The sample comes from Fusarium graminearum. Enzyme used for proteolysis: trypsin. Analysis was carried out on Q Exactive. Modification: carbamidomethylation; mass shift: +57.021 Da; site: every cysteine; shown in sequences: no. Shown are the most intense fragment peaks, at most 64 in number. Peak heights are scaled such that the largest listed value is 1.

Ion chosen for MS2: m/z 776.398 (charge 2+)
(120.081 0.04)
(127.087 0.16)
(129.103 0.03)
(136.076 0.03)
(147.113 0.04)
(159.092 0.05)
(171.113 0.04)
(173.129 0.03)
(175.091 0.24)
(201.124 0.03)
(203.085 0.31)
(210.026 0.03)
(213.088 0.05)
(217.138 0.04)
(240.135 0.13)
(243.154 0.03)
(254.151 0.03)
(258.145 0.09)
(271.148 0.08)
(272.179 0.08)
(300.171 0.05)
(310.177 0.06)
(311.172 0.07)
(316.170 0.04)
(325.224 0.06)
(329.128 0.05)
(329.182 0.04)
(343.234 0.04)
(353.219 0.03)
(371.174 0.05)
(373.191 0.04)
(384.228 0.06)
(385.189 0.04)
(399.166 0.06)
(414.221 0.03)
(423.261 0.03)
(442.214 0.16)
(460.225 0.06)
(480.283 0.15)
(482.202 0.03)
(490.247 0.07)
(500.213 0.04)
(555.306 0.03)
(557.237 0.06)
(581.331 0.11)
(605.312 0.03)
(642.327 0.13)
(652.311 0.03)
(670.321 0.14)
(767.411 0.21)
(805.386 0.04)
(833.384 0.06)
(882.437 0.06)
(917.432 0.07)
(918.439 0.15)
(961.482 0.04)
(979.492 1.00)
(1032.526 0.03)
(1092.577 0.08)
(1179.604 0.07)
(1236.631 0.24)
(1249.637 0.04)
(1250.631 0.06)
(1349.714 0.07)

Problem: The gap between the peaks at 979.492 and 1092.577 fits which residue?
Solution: The residue matching the gap of 113.085 is leucine or isoleucine (L/I), residue mass 113.084.

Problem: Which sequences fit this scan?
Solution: AMIGSIPDWTGLYK
Confidence: 99%

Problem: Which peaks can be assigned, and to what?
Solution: 129.10: y(1)-H2O, 136.08: imm Y, 147.11: y(1), 159.09: imm W, 171.11: internal IG, 173.13: internal SI-CO, 175.09: a(2), 201.12: internal SI, 203.09: b(2), 213.09: internal PD, 240.14: internal IGS-H2O, 258.15: internal IGS, 310.18: y(2), 316.17: b(3), 373.19: b(4), 399.17: internal PDW, 423.26: y(3), 442.21: b(5)-H2O, 460.23: b(5), 480.28: y(4), 490.25: y(8)++, 500.21: internal PDWT, 557.24: internal PDWTG, 581.33: y(5), 670.32: internal PDWTGL, 767.41: y(6), 882.44: y(7), 961.48: y(8)-H2O, 979.49: y(8), 1092.58: y(9), 1179.60: y(10), 1236.63: y(11), 1349.71: y(12)

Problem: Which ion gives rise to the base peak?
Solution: At m/z 979.492 the ion is y(8), which denotes the last 8 residues (PDWTGLYK), charge 1+.

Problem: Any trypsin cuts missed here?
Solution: No.